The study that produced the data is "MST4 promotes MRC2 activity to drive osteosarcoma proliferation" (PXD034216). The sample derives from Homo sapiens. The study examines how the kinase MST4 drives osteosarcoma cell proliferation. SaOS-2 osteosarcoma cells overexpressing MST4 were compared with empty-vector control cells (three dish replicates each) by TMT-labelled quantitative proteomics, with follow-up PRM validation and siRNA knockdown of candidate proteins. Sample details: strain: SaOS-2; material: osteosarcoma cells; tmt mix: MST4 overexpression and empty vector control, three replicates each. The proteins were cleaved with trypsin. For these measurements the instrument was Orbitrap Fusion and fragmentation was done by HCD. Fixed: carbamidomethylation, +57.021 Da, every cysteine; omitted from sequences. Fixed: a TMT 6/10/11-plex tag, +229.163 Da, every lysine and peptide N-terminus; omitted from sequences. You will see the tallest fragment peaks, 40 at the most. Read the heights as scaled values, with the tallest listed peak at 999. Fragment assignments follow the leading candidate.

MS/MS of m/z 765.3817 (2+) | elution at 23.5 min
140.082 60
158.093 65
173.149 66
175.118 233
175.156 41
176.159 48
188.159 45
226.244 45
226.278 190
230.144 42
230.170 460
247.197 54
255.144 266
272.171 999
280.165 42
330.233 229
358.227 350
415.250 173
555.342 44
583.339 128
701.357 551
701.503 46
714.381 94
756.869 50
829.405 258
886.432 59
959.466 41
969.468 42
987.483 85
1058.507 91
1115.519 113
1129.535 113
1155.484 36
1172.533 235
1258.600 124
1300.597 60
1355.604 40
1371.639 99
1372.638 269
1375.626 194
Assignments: {"175.118": "y1+", "272.171": "y2+", "701.357": "y7+", "1115.519": "y11+", "1172.533": "y12+", "358.227": "b1+", "415.250": "b2+", "583.339": "b4+", "714.381": "b5+", "829.405": "b6+", "886.432": "b7+", "987.483": "b8+", "1058.507": "b9+", "1129.535": "b10+", "1258.600": "b11+", "158.093": "y1-NH3+", "255.144": "y2-NH3+", "969.468": "b8-H2O+", "330.233": "a1+", "555.342": "a4+", "756.869": "parent-NH3++", "230.170": "intact tag"}
Interpretation: QGPAMDGTAAEPR
Confidence: 0.99
Precursor error: -1.2 ppm | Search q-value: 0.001 | Residues whose order the peaks leave open: P3-A4